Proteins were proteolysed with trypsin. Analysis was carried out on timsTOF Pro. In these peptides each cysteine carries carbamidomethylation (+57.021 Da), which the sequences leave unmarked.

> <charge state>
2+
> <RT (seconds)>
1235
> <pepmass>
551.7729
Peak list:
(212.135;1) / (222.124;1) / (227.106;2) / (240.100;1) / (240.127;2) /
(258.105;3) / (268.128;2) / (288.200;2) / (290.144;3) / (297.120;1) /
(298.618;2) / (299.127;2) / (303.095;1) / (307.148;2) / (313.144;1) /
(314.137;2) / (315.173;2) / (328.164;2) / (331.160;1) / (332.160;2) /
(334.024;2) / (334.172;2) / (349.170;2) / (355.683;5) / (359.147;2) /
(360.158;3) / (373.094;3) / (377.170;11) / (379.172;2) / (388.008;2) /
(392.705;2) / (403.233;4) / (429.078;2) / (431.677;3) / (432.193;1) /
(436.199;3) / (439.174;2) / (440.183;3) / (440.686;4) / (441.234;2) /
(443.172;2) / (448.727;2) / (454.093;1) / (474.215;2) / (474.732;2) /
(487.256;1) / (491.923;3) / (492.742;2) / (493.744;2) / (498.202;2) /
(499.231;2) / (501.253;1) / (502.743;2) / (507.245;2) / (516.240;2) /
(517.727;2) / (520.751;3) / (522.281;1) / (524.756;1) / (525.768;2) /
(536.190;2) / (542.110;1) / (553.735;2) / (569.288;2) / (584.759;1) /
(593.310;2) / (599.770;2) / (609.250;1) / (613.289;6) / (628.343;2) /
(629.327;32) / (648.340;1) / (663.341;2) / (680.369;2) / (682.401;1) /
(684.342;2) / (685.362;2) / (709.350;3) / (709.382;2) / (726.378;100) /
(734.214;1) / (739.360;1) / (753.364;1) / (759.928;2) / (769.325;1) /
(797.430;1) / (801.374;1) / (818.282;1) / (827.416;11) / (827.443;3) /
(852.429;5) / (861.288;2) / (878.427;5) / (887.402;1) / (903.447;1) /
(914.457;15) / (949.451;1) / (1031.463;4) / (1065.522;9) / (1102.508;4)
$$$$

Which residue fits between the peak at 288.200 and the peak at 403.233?
The two peaks differ by 115.033; this matches aspartate (D), residue mass 115.027.

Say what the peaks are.
y2 +RI at 288.200; y3 +D at 403.233; y5 +PE at 629.327; y6 +P at 726.378; y7 +T at 827.416; y8 +S at 914.457; y9++ +S at 501.253; b4 at 377.170; b5 +P at 474.215; y6-NH3 at 709.350; y8-H2O++ at 448.727; y9-NH3++ at 492.742; b3-H2O at 258.105; a4 at 349.170

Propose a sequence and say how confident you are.
TSSTPPEDRI
Confidence in the match: confident, 99%
Other contenders: none

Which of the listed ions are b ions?
b4 and b5.

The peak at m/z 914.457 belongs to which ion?
m/z: 914.457 | Ion: y8 | Description: the last 8 residues (STPPEDRI), charge 1+

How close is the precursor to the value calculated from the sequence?
theoretical_mz=551.7724; error=+0.9 ppm.

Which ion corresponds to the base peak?
That's y6 at m/z 726.378, in other words the last 6 residues (PPEDRI), charge 1+.